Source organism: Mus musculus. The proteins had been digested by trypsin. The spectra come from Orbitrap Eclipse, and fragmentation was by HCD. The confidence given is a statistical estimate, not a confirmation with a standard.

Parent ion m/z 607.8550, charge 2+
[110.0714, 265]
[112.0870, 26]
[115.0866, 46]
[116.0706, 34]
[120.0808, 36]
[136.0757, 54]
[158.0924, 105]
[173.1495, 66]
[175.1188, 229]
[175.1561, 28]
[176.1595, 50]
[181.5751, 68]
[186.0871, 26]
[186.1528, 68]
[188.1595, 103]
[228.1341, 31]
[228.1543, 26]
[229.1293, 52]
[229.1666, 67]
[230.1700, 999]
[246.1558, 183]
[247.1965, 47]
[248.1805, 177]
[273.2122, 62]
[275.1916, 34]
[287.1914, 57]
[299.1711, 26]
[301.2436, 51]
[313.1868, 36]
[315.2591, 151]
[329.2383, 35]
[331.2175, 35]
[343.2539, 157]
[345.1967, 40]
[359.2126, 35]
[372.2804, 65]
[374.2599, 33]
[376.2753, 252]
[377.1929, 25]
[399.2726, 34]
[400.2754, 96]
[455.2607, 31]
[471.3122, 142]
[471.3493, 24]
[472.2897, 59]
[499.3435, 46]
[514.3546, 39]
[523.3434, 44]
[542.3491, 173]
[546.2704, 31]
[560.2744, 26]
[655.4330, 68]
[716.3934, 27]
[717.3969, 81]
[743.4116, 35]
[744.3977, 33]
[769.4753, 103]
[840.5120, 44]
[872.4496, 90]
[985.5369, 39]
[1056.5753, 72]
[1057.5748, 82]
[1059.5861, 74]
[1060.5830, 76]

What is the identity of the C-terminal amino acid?
Arginine, R.

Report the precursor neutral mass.
The m/z less the proton mass (1.00728), all multiplied by 2, is 1213.695 Da.

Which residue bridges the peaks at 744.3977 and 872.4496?
Observed 128.0519, residue mass 128.0586, matched to glutamine (Q).

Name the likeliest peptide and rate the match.
(tmt)-LQALNAEAR
ID confidence: 99%

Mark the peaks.
112.0870 [R-NH3 immonium] | 158.0924 [y1-NH3] | 175.1188 [y1] | 229.1293 [y2-NH3] | 230.1700 [whole tag] | 246.1558 [y2] | 299.1711 [internal-ALN] | 313.1868 [internal-QAL] | 315.2591 [a1] | 343.2539 [b1] | 471.3122 [b2] | 514.3546 [a3] | 542.3491 [b3] | 560.2744 [y5] | 655.4330 [b4] | 744.3977 [y7] | 769.4753 [b5] | 840.5120 [b6] | 872.4496 [y8]

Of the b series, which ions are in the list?
b1, b2, b3, b4, b5 and b6.

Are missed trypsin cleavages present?
Zero missed sites.

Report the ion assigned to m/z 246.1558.
Identity of m/z 246.1558: y2 - the last 2 residues (AR), charge 1+.